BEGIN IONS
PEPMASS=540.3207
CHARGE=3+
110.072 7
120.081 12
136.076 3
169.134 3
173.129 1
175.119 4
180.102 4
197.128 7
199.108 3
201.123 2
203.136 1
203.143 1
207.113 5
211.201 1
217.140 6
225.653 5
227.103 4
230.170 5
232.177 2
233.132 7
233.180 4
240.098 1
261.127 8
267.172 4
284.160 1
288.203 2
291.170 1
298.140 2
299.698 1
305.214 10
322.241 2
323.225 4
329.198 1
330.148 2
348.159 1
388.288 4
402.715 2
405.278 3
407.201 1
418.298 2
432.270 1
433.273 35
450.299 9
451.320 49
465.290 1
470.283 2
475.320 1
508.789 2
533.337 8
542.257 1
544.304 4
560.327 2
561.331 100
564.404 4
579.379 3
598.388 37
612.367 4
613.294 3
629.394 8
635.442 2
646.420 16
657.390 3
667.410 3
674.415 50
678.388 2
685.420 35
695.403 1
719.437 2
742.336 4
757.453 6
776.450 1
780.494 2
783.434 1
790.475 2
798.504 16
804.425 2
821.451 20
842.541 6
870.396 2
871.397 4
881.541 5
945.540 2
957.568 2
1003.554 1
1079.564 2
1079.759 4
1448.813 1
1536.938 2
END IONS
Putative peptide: (+304.21)-QQIM(+15.99)LSFK(+304.21) 0.99
Modifications: a TMTpro tag on the N-terminus, oxidation on M4 and a TMTpro tag on K8
Formula: C61[13C]14H125N13[15N]4O19S
Cleavages seen: 7 of 7
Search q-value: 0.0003
From protein: Annexin (ANXA11, A0A9F5MTK6)
Location: 265-272
Species: Python bivittatus
Identified fragments:
imm(F)	120.081
int LS-CO	173.129
int LS	201.123
int IM(+15.99)-CO	233.132
int IM(+15.99)	261.127
y2 2+	299.698
whole tag	305.214
int M(+15.99)LS-H2O	330.148
int M(+15.99)LS	348.159
a1	405.278
b1	433.273
y1	451.320
a2	533.337
b2-NH3	544.304
b2	561.331
y2	598.388
a3	646.420
b3-NH3	657.390
y3-H2O	667.410
b3	674.415
y3	685.420
b4-CH4SO	757.453
y4-H2O	780.494
y4	798.504
b4-NH3	804.425
b4	821.451
y5-CH4SO	881.541
y5	945.540
b6-CH4SO	957.568
b6-H2O	1003.554

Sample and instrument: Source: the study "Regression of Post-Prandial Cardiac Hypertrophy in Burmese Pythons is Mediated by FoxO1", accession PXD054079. Taxonomy: Python bivittatus. The sample: material: heart ventricle tissue; mixed: pooled feeding timepoints (TMT multiplex). Protease used: trypsin. MS instrument: Q Exactive HF-X. Multiply charged fragments may be listed at their singly charged m/z, since the data were charge-deconvoluted.